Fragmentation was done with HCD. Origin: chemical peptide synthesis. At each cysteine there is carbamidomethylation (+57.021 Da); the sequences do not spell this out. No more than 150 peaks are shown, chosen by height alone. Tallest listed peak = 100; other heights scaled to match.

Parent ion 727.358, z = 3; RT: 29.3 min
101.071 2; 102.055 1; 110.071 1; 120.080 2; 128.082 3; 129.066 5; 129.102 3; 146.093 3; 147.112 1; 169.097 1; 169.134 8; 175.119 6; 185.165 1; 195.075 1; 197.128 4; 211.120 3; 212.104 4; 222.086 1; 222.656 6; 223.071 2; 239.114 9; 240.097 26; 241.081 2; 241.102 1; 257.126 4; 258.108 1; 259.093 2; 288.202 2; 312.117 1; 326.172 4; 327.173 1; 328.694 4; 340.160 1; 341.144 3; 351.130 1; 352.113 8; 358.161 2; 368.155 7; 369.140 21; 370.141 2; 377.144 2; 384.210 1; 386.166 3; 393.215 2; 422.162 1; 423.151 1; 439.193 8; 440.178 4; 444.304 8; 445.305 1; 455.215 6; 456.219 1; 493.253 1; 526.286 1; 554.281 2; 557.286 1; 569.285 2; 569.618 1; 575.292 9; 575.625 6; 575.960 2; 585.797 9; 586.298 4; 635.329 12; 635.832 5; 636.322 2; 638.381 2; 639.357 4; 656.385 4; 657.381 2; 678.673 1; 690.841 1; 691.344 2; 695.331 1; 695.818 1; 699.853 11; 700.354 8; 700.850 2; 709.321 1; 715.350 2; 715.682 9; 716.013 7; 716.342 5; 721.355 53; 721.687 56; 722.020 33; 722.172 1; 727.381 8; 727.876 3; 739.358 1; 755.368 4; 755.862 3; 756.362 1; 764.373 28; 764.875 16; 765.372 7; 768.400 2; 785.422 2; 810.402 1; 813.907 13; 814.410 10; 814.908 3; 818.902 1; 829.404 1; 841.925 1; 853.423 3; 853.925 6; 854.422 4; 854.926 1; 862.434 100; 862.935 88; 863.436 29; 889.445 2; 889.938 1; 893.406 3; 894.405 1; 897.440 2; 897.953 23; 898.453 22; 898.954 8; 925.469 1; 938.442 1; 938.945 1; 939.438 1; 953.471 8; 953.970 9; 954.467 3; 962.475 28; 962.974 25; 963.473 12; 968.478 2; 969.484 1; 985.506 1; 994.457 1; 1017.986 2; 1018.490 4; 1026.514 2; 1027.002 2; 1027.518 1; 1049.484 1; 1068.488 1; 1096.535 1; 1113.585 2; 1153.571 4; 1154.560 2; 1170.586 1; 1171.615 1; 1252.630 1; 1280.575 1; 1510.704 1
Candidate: QQEAPVEEVGQAEEPDRLR
Match probability: 99%
Competing matches: none found
Mods: none | Molecular formula: C90H146N28O35
Assigned peaks: 101.071 -> a1 | 102.055 -> Imm-E | 169.097 -> int AP | 169.134 -> int PV-CO | 175.119 -> y1 | 197.128 -> int PV | 222.656 -> y3 2+ | 239.114 -> b2-H2O | 240.097 -> b2-NH3 | 241.081 -> int EE-H2O | 241.102 -> b2-NH3 isotope | 257.126 -> b2 | 258.108 -> int QE | 259.093 -> int EE | 288.202 -> y2 | 326.172 -> int PVE | 327.173 -> int PVE isotope | 328.694 -> y5 2+ | 358.161 -> int VEE | 368.155 -> b3-H2O | 369.140 -> b3-NH3 | 370.141 -> b3-NH3 isotope | 384.210 -> y6-H2O 2+ | 386.166 -> b3 | 393.215 -> y6 2+ | 439.193 -> b4-H2O | 440.178 -> b4-NH3 | 444.304 -> y3 | 445.305 -> y3 isotope | 455.215 -> int PVEE | 456.219 -> int PVEE isotope | 493.253 -> y8 2+ | 554.281 -> int PVEEV | 557.286 -> y9 2+ | 585.797 -> y10 2+ | 586.298 -> y10 2+ isotope | 635.329 -> y11 2+ | 635.832 -> y11 2+ isotope | 639.357 -> y5-NH3 | 656.385 -> y5 | 690.841 -> y12-H2O 2+ | 691.344 -> y12-NH3 2+ | 699.853 -> y12 2+ | 700.354 -> y12 2+ isotope | 700.850 -> y12 2+ 2nd isotope | 721.355 -> precursor-H2O 3+ | 721.687 -> precursor-H2O 3+ isotope | 722.020 -> precursor-H2O 3+ 2nd isotope | 755.368 -> y13-H2O 2+ | 764.373 -> y13 2+ | 764.875 -> y13 2+ isotope | 765.372 -> y13 2+ 2nd isotope | 768.400 -> y6-NH3 | 785.422 -> y6 | 813.907 -> y14 2+ | 814.410 -> y14 2+ isotope | 814.908 -> y14 2+ 2nd isotope | 853.423 -> y15-H2O 2+ | 853.925 -> y15-NH3 2+ | 854.422 -> y15-NH3 2+ isotope | 854.926 -> y15-NH3 2+ 2nd isotope | 862.434 -> y15 2+ | 862.935 -> y15 2+ isotope | 863.436 -> y15 2+ 2nd isotope | 889.445 -> y16-NH3 2+ | 893.406 -> b8-H2O | 894.405 -> b8-H2O isotope | 897.440 -> y7-NH3 | 897.953 -> y16 2+ | 898.453 -> y16 2+ isotope | 898.954 -> y16 2+ 2nd isotope | 953.471 -> y17-H2O 2+ | 953.970 -> y17-H2O 2+ isotope | 954.467 -> y17-H2O 2+ 2nd isotope | 962.475 -> y17 2+ | 962.974 -> y17 2+ isotope | 963.473 -> y17 2+ 2nd isotope | 968.478 -> y8-NH3 | 969.484 -> y8-NH3 isotope | 985.506 -> y8 | 1017.986 -> y18-NH3 2+ | 1018.490 -> y18-NH3 2+ isotope | 1026.514 -> y18 2+ | 1049.484 -> b10-H2O | 1096.535 -> y9-NH3 | 1153.571 -> y10-NH3 | 1170.586 -> y10 | 1252.630 -> y11-NH3 | 1510.704 -> y13-NH3